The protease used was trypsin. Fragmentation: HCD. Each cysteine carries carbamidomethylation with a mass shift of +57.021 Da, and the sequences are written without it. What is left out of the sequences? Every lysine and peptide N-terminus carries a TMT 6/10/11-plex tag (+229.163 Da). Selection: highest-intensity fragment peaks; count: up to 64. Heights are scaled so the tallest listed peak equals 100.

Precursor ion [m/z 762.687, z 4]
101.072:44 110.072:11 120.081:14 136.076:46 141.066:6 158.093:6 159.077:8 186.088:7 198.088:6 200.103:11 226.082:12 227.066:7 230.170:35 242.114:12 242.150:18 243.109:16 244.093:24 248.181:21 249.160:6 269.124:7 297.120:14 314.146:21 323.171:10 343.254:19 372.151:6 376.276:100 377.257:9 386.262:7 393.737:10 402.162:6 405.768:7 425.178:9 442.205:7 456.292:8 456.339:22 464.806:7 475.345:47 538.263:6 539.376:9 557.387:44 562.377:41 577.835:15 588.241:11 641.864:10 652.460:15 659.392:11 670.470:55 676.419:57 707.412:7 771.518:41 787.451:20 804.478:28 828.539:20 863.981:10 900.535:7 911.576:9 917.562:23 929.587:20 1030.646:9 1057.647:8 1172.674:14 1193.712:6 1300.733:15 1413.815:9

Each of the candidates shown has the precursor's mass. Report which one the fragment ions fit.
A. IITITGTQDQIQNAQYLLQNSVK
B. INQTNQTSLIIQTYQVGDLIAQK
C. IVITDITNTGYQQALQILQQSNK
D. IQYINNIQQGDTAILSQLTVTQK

Pick A, IITITGTQDQIQNAQYLLQNSVK. Counting the matched b and y ions gives 19 for A, 2 for B, 2 for C and 2 for D.

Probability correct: 0.99
Peak annotations: 376.276 [y(1)], 676.419 [y(4)], 670.470 [b(4)], 475.345 [y(2)], 136.076 [imm(Y)], 557.387 [b(3)], 101.072 [imm(Q)], 771.518 [b(5)], 562.377 [y(3)], 230.170 [intact tag], 804.478 [y(5)], 244.093 [int. QD], 917.562 [y(6)], 456.339 [b(2)], 314.146 [int. QNA], 929.587 [b(7)], 828.539 [b(6)], 787.451 [y(5)-NH3], 343.254 [b(1)], 242.150 [int. QI], 243.109 [int. QN], 1300.733 [b(10)], 652.460 [b(4)-H2O], 1172.674 [b(9)], 200.103 [int. AQ], 659.392 [y(4)-NH3], 393.737 [y(5)-H2O 2+], 911.576 [b(7)-H2O], 1030.646 [y(7)], 1413.815 [b(11)], 539.376 [b(3)-H2O], 1057.647 [b(8)], 159.077 [int. TG], 900.535 [y(6)-NH3], 442.205 [int. QNAQ], 186.088 [int. NA], 372.151 [int. QDQ], 141.066 [int. TG-H2O], 158.093 [int. NA-CO], 402.162 [int. GTQD], 1193.712 [y(8)]